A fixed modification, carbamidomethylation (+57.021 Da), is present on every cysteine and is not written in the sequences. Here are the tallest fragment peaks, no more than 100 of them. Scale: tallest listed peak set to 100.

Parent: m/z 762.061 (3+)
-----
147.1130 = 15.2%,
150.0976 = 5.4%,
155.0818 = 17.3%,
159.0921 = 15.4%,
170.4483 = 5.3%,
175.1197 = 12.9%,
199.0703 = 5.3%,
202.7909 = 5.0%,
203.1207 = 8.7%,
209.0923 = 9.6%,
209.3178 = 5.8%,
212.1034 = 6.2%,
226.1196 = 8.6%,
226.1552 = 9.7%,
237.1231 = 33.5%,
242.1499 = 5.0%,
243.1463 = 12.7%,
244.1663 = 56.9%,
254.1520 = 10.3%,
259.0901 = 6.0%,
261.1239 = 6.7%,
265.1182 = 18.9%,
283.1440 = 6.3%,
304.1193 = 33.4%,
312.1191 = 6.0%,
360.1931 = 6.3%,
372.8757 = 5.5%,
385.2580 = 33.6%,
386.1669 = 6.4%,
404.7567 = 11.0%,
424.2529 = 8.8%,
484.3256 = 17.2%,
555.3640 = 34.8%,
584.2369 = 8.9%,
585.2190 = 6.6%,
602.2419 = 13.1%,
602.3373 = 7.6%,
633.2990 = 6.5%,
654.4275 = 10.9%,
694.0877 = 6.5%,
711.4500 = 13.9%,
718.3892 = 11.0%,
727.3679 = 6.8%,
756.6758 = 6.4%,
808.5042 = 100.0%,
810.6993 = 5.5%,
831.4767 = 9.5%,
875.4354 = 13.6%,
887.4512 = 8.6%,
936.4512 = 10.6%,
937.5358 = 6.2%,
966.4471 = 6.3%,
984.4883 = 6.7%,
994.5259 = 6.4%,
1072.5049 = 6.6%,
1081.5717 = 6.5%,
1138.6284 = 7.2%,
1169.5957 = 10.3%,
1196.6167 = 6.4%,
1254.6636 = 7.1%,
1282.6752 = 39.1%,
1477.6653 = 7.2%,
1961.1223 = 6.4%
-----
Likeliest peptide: NKPYVSWPSSGGSEPGVAVPLR 0.99
Modifications: none
Theoretical neutral mass: 2283.1648 Da
Cleavages seen: 12 of 21
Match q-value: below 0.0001
Protein: Serine/threonine-protein kinase MRCK beta (CDC42BPB, E1BP72)
Location: 1636-1657
Species: Bos taurus
Order taken from the database: N1-K2, P3-V5, S6-W7, P8-S10, G11-S13, P20-L21
Fragment matches: W immonium (159.0921); y(1)+ (175.1197); b(2)-NH3+ (226.1196); b(2)+ (243.1463); internal-PGV (254.1520); internal-PYV (360.1931); y(3)+ (385.2580); internal-PSSGG (386.1669); y(8)++ (404.7567); y(4)+ (484.3256); y(5)+ (555.3640); b(5)+ (602.3373); y(6)+ (654.4275); y(7)+ (711.4500); y(8)+ (808.5042); b(7)+ (875.4354); y(9)+ (937.5358); y(12)+ (1138.6284)

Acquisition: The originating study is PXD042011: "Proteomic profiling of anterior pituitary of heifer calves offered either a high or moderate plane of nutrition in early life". Taxonomy: Bos taurus. Sample details: material: anterior pituitary; time: 21 weeks of age. Protein cleavage by trypsin. Instrument used: Q Exactive HF. Fragmentation used: HCD.